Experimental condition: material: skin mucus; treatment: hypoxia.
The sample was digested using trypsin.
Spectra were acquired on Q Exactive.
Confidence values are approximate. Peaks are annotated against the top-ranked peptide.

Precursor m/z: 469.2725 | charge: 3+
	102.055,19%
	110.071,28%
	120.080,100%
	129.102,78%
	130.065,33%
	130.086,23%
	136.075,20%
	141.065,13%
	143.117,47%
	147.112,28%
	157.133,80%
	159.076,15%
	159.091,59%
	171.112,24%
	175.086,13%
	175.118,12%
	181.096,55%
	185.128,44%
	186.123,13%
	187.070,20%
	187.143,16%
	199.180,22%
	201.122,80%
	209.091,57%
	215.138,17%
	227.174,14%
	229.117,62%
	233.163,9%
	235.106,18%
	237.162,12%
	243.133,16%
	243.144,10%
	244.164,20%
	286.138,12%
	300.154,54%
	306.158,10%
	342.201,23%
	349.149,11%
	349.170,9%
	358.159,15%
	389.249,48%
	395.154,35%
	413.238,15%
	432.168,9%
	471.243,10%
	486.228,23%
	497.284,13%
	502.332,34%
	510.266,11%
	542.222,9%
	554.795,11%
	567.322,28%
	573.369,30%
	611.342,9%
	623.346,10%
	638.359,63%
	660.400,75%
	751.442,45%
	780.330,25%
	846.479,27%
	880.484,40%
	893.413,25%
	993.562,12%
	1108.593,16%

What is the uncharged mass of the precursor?
Using (m/z − 1.00728) × 3, the mass is 1404.796 Da.

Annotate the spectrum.
y1 147.11, y4 567.32, y5 638.36, y6 751.44, y7 880.48, y8 993.56, y8++ 497.28, y9 1108.59, y9++ 554.80, y10++ 611.34, b2 185.13, b4 413.24, y1-H2O 129.10, y1-NH3 130.09, a2 157.13, int(ALD) 300.15, int(LDI) 342.20, int(DIE) 358.16, int(LDIE) 471.24, Imm-E 102.06, Imm-Y 136.08

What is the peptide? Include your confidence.
LALDIEIATYRK
Certainty: 0.99
Apparently also in the isolation window: EPADFWSALGGKK, 3+, precursor 469.24. Ions: y4 389.25, y5 502.33, y6 573.37, y7 660.40, y8 846.48